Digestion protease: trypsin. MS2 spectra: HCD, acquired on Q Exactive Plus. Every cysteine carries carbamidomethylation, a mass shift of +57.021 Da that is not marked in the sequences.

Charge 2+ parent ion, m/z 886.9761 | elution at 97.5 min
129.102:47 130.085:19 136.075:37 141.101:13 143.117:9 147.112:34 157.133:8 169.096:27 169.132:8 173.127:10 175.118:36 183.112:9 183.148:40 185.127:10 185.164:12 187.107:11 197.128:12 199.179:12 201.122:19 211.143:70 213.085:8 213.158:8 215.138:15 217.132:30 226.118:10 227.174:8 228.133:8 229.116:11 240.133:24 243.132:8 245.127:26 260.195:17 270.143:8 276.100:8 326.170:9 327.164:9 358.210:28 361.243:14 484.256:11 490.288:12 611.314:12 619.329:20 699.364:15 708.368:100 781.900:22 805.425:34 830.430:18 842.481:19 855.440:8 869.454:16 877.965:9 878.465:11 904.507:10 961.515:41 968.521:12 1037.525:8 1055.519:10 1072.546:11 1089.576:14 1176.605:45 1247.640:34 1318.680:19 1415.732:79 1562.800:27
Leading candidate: IPFPAASQGVSVEETLK (confidence 0.99)
Calculated mass: 1771.9356 Da
Precursor mass error: +1.1 ppm
Explained intensity: 78%
Bond coverage: 15 of 16
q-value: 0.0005
Order taken from the database: S11-V12
Annotated peaks: 129.102 y(1)-H2O+; 130.085 y(1)-NH3+; 141.101 int. PA-CO; 147.112 y(1)+; 169.096 int. PA; 183.148 a(2)+; 187.107 int. VS; 197.128 int. TL-H2O; 201.122 int. VE-CO; 211.143 b(2)+; 215.138 int. TL; 217.132 int. PF-CO; 229.116 int. VE; 240.133 int. PAA; 245.127 int. PF; 260.195 y(2)+; 327.164 int. PAAS; 358.210 b(3)+; 361.243 y(3)+; 484.256 int. PFPAA; 490.288 y(4)+; 619.329 y(5)+; 699.364 y(14)-H2O++; 708.368 y(14)++; 781.900 y(15)++; 805.425 y(7)+; 830.430 y(16)++; 869.454 b(9)+; 877.965 p-H2O++; 878.465 p-NH3++; 961.515 y(9)+; 968.521 b(10)+; 1072.546 y(10)-NH3+; 1089.576 y(10)+; 1176.605 y(11)+; 1247.640 y(12)+; 1318.680 y(13)+; 1415.732 y(14)+; 1562.800 y(15)+